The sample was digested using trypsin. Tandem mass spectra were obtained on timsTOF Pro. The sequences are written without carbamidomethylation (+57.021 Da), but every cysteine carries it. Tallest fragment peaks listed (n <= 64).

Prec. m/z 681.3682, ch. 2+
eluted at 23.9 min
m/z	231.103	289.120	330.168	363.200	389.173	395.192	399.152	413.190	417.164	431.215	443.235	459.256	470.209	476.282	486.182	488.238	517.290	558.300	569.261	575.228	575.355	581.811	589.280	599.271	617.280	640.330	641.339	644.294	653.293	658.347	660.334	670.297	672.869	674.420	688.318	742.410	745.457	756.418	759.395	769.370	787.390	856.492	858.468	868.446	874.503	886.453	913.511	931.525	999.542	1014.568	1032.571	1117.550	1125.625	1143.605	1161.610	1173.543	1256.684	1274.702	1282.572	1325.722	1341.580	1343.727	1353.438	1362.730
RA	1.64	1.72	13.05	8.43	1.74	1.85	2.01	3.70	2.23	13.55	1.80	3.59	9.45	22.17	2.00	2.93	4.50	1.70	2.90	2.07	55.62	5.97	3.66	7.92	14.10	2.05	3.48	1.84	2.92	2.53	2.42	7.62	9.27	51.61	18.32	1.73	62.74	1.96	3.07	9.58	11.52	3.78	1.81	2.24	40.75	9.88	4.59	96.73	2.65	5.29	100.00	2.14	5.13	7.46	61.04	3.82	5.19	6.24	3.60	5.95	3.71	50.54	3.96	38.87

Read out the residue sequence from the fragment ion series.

A precursor at m/z 681.3682 with charge 2+ means a neutral mass of 1360.722 Da.

The y-ion series, read from the C-terminus, with a start of 19.018 (water plus a proton):
y(n) 363.200: +344.182 = a gap (residues unknown)
y(n) 476.282: +113.082 = L/I
y(n) 575.355: +99.073 = V
y(n) 674.420: +99.065 = V
y(n) 745.457: +71.037 = A
y(n) 874.503: +129.046 = E
y(n) 931.525: +57.022 = G
y(n) 1032.571: +101.046 = T
y(n) 1161.610: +129.039 = E
y(n) 1274.702: +113.092 = L/I
Taking the last y ion from MH+ leaves 87.03 = S

b ladder (N-terminus first), start = proton (1.007):
b(n) 330.168: +329.161 = a gap (residues unknown)
b(n) 431.215: +101.047 = T
b(n) 488.238: +57.023 = G
b(n) 617.280: +129.042 = E
b(n) 688.318: +71.038 = A
b(n) 787.390: +99.072 = V
b(n) 886.453: +99.063 = V
b(n) 999.542: +113.089 = L/I
End of the b ladder to MH+ - H2O: 344.18 = a gap (residues unknown)

What the steps support is SLETGEAVVL[344.182 Da]; they leave the rest open. Read L as L or I.

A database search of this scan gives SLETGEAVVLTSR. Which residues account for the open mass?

TSR weighs 344.181, for the gap of 344.182.
Calculated mass 1360.720 Da; observed 1360.722 Da.

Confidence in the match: very strong
Labelled peaks:
363.200: y3
476.282: y4
575.355: y5
674.420: y6
745.457: y7
874.503: y8
931.525: y9
1032.571: y10
1161.610: y11
1274.702: y12
330.168: b3
431.215: b4
488.238: b5
617.280: b6
688.318: b7
787.390: b8
886.453: b9
999.542: b10
459.256: y4-NH3
856.492: y8-H2O
913.511: y9-H2O
1014.568: y10-H2O
1143.605: y11-H2O
1256.684: y12-H2O
599.271: b6-H2O
769.370: b8-H2O
868.446: b9-H2O
759.395: a8
417.164: internal ETGE